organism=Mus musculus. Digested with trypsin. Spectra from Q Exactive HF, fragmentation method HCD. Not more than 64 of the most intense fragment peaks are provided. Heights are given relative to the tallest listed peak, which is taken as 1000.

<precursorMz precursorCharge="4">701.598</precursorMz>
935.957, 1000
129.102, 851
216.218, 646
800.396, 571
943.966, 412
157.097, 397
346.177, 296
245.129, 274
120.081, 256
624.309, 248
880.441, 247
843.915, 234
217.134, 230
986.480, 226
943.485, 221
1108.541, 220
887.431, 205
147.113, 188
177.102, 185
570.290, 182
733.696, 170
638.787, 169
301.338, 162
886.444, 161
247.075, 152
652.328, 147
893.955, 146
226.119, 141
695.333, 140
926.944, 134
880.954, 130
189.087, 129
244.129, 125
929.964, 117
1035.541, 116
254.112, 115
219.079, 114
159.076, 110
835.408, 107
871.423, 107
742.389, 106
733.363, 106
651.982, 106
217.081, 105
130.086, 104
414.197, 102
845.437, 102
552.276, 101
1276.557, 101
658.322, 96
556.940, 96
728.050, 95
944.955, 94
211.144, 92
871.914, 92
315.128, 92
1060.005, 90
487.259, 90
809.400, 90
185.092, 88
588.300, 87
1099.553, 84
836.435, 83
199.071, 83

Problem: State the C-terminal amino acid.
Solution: Lysine (K).

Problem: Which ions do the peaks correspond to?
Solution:
* 147.11 = y1
* 742.39 = y7
* 871.42 = y8
* 1276.56 = y12
* 638.79 = y12^2
* 695.33 = y13^2
* 800.40 = y15^2
* 843.92 = y16^2
* 887.43 = y17^2
* 935.96 = y18^2
* 624.31 = y18^3
* 986.48 = y19^2
* 1060.01 = y20^2
* 1108.54 = y21^2
* 157.10 = b2
* 244.13 = b3
* 588.30 = b7
* 130.09 = y1-NH3
* 835.41 = y16-NH3^2
* 926.94 = y18-H2O^2
* 226.12 = b3-H2O
* 570.29 = b7-H2O
* 1099.55 = b12-H2O
* 129.10 = a2
* 159.08 = internal-SA
* 185.09 = internal-PS
* 211.14 = internal-PL
* 217.13 = internal-PF-CO
* 245.13 = internal-PF
* 315.13 = internal-QEG
* 346.18 = internal-PFT
* 120.08 = F immonium

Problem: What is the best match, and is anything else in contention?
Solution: GVSASSVPFTPSSPLLSCSQEGSRHASK
ID confidence: 99%

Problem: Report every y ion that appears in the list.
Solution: y1, y7, y8, y12, y13, y15, y16, y17, y18, y19, y20 and y21.

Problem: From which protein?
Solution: ARF GTPase-activating protein GIT1 (Git1, Q68FF6), residues 568 to 595.

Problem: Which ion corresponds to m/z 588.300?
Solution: The ion at m/z 588.300 is b7, corresponding to the first 7 residues (GVSASSV), charge 1+.